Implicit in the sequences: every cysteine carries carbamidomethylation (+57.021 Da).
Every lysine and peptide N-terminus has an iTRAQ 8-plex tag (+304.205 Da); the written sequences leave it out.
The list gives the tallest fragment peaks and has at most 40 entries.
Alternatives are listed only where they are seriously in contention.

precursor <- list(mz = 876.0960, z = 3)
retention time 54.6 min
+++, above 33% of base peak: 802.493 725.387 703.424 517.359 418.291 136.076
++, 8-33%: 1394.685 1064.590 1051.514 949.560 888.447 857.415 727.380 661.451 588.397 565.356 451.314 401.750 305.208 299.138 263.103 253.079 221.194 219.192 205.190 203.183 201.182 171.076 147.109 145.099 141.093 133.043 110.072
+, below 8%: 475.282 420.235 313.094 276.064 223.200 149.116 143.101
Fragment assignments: y1 = 451.314, y2 = 565.356, y3 = 725.387, y4 = 888.447, y5 = 1051.514, b1 = 418.291, b2 = 517.359, b3 = 588.397, b4 = 703.424, b5 = 802.493, b6 = 949.560, b7 = 1064.590, b10-H2O = 1394.685, FD internal = 263.103, DC internal = 276.064, Imm-C(cam) = 133.043, Imm-Y = 136.076, whole tag = 305.208
Rank 1: LVADVFDCTSYYYCNK 99%
Elemental formula: C104[13C]14H176N26[15N]2O35S2
Monoisotopic mass: 2625.2705 Da
Matched intensity: 69%
Cleavages seen: 12 of 15
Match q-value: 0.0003
Protein: Peritrophin-44-like protein (C7M84_000705, A0A3R7PRT5)
Taxon: Penaeus vannamei
Neutral mass: 2625.266 Da
Stretches of unproven order: C8-Y11

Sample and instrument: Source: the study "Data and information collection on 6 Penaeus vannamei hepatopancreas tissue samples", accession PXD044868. Taxonomy: Penaeus vannamei. Experimental condition: material: hepatopancreas; treatment: white spot syndrome virus infection; time: 12 h post infection. The protease used was trypsin. Instrument | Q Exactive HF.